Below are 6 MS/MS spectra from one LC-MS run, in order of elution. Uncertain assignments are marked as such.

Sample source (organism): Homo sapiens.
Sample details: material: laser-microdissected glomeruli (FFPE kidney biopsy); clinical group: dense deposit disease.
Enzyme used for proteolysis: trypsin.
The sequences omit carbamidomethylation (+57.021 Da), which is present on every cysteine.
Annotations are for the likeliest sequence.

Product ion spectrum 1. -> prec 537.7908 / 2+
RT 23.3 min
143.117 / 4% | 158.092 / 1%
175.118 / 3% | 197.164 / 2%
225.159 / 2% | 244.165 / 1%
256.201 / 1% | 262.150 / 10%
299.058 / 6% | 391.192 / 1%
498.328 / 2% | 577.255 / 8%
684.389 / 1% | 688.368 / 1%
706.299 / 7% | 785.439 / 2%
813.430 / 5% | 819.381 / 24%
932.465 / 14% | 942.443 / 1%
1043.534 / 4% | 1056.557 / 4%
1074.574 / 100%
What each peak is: [(175.12, "y1"), (262.15, "y2"), (391.19, "y3"), (577.26, "y5"), (706.30, "y6"), (819.38, "y7"), (932.47, "y8"), (256.20, "b2"), (498.33, "b4"), (684.39, "b6"), (813.43, "b7"), (158.09, "y1-NH3"), (785.44, "a7"), (1074.57, "precursor")]
Putative peptide: K(+14.02)LLEGEESR, high, 90%
Modifications: methylation on K1
Monoisotopic mass: 1073.5717 Da
Observed mass: 1073.567 Da

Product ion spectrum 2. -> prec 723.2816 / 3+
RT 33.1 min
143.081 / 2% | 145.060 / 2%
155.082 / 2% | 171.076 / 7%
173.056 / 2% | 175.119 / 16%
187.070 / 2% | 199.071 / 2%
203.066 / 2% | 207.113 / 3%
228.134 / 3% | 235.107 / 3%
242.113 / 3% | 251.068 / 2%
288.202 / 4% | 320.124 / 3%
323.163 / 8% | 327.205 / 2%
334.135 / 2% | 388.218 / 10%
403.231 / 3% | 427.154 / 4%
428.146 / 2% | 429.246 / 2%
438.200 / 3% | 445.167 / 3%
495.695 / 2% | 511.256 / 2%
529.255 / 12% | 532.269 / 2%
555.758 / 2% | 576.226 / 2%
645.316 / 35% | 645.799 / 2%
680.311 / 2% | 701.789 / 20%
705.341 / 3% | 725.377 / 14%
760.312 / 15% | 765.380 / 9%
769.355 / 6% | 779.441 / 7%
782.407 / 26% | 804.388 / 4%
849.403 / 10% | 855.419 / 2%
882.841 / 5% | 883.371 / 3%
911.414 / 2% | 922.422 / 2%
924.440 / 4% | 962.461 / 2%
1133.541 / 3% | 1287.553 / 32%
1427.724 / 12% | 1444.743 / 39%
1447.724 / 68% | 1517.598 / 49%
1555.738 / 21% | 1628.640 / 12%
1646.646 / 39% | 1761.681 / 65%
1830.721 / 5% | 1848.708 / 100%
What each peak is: [(175.12, "y1"), (529.26, "y4"), (782.41, "y6"), (1287.55, "y10"), (701.79, "y11++"), (1517.60, "y12"), (1646.65, "y13"), (1761.68, "y14"), (1848.71, "y15"), (173.06, "b2"), (320.12, "b3"), (765.38, "y6-NH3"), (555.76, "y9-NH3++"), (1628.64, "y13-H2O"), (1830.72, "y15-H2O"), (145.06, "a2"), (203.07, "internal SD"), (207.11, "internal FS-CO"), (235.11, "internal FS")]
Putative peptide: GDFSDEDDCESEPRPPCR, very high, 99%
Modifications: only the fixed ones
Monoisotopic mass: 2166.8219 Da
From protein: Complement component C9 (C9, P02748)
Residues: 126-143
Observed mass: 2166.823 Da

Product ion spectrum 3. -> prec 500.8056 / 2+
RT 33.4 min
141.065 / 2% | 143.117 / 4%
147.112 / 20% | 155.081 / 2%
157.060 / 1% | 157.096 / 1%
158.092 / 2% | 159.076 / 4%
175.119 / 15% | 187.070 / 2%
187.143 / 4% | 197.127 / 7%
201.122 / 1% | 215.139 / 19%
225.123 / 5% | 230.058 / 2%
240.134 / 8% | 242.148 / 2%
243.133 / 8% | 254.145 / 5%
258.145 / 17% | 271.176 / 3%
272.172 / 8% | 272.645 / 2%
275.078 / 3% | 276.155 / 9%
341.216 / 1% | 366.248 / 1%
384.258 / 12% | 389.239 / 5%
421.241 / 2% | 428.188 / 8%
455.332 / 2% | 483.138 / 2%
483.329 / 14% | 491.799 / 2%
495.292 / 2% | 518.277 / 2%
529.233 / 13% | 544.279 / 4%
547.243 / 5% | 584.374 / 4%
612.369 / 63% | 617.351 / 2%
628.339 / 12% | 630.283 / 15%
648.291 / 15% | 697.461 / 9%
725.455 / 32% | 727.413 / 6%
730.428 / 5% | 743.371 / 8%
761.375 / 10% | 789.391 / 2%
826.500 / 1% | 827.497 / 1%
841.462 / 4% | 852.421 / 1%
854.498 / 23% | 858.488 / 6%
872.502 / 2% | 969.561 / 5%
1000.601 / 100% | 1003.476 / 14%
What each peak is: [(147.11, "y1"), (276.16, "y2"), (389.24, "y3"), (518.28, "y4"), (617.35, "y5"), (730.43, "y6"), (858.49, "y7"), (271.18, "b2"), (384.26, "b3"), (483.33, "b4"), (612.37, "b5"), (725.46, "b6"), (854.50, "b7"), (258.15, "y2-H2O"), (841.46, "y7-NH3"), (421.24, "y7-NH3++"), (254.15, "b2-NH3"), (366.25, "b3-H2O"), (455.33, "a4"), (584.37, "a5"), (697.46, "a6"), (826.50, "a7"), (491.80, "precursor-H2O++"), (1000.60, "precursor"), (341.22, "internal QLV")]
Putative peptide: K(+14.02)QLVEIEK, high, 90%
Modifications: methylation on K1
Monoisotopic mass: 999.5964 Da
Observed mass: 999.597 Da

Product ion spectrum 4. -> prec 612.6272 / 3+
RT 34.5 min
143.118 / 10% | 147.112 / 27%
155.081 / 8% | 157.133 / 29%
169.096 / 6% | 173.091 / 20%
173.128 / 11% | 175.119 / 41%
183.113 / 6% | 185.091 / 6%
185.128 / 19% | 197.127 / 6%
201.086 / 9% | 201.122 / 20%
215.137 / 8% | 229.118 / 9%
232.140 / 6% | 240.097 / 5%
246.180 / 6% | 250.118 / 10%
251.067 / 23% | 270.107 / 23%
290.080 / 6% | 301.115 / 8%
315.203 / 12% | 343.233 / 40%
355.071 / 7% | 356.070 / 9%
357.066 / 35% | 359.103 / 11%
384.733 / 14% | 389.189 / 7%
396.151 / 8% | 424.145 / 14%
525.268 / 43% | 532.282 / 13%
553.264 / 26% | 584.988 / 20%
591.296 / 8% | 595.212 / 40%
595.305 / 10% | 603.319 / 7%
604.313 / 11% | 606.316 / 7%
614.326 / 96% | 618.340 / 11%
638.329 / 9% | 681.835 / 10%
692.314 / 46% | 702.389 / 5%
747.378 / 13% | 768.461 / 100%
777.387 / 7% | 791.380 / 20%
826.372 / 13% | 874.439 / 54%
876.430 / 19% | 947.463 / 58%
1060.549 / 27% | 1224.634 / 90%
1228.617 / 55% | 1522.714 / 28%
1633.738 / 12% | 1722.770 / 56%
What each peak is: [(147.11, "y1"), (618.34, "y5"), (747.38, "y6"), (876.43, "y7"), (947.46, "y8"), (1060.55, "y9"), (638.33, "y11++"), (681.84, "y12++"), (1522.71, "y13"), (826.37, "y14++"), (1722.77, "y15"), (185.13, "b2"), (201.12, "y2-NH3"), (343.23, "y3-NH3"), (1633.74, "y14-H2O"), (157.13, "a2")]
Putative peptide: IAECSSQLAEEEEK(+14.02)AK, low, 60% or IAECSSQLAEEE(+14.02)EKAK, very low, 10% or IAECSSQLAEEEE(+14.02)KAK, very low, 10%
Too few site-determining ions to place the modification firmly.
From protein: Myosin-10 (MYH10, P35580)
Residues: 1008-1023
Observed mass: 1834.860 Da

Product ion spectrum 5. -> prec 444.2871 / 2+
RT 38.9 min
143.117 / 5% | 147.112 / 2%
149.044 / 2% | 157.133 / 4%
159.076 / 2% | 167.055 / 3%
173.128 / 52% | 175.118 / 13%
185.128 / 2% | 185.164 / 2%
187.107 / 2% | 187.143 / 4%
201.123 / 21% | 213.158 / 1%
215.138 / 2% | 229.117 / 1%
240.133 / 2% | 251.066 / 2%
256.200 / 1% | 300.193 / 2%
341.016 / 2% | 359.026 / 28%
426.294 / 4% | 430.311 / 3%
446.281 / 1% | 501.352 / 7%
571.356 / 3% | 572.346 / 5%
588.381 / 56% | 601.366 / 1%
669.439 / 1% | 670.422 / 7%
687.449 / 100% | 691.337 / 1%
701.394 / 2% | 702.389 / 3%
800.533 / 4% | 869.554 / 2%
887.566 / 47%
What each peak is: [(175.12, "y1"), (430.31, "y3"), (501.35, "y4"), (588.38, "y5"), (687.45, "y6"), (800.53, "y7"), (201.12, "b2"), (300.19, "b3"), (669.44, "y6-H2O"), (670.42, "y6-NH3"), (173.13, "a2"), (887.57, "precursor"), (157.13, "internal AL-CO"), (159.08, "internal SA"), (185.13, "internal AL"), (185.16, "internal IV-CO"), (187.11, "internal VS"), (213.16, "internal IV"), (256.20, "internal LK(+14.02)")]
Putative peptide: SIVSALK(+14.02)R, high, 90%
Modifications: methylation on K7
Monoisotopic mass: 886.5600 Da
From protein: Complement C5 (C5, P01031)
Residues: 1207-1214
Observed mass: 886.560 Da

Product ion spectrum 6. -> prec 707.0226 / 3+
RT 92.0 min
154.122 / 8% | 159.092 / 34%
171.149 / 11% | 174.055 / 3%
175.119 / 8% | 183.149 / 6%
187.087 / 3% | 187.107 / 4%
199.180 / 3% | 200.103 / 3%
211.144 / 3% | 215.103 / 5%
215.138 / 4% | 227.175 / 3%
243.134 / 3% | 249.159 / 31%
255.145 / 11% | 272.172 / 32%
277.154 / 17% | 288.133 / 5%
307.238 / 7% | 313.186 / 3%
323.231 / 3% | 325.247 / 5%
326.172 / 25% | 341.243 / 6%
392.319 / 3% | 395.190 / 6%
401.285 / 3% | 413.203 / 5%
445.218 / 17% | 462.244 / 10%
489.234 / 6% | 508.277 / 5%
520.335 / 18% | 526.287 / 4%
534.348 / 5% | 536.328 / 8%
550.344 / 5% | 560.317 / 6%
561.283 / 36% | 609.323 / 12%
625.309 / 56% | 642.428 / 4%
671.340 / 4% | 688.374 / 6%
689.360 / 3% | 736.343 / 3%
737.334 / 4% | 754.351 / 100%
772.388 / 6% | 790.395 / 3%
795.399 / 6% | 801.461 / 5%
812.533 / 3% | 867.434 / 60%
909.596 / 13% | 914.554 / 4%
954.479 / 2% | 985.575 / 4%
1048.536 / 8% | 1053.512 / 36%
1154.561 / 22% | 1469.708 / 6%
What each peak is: [(175.12, "y1"), (272.17, "y2"), (462.24, "y3"), (625.31, "y4"), (754.35, "y5"), (867.43, "y6"), (1053.51, "y7"), (1154.56, "y8"), (1469.71, "y11"), (277.15, "b2"), (255.15, "y2-NH3"), (445.22, "y3-NH3"), (736.34, "y5-H2O"), (1048.54, "b9-H2O"), (249.16, "a2"), (183.15, "internal PL-CO"), (211.14, "internal PL"), (215.14, "internal LT"), (243.13, "internal IE"), (288.13, "internal TW"), (326.17, "internal PLD"), (413.20, "internal PLDS"), (489.23, "internal YPLD"), (526.29, "internal PLDSL"), (159.09, "immonium W")]
Putative peptide: YIYPLDSLTWIEYW(+3.99)PR, high, 90%
Modifications: oxidation to kynurenine on W14
Monoisotopic mass: 2118.0462 Da
From protein: Complement C5 (C5, P01031)
Residues: 1635-1650
Observed mass: 2118.046 Da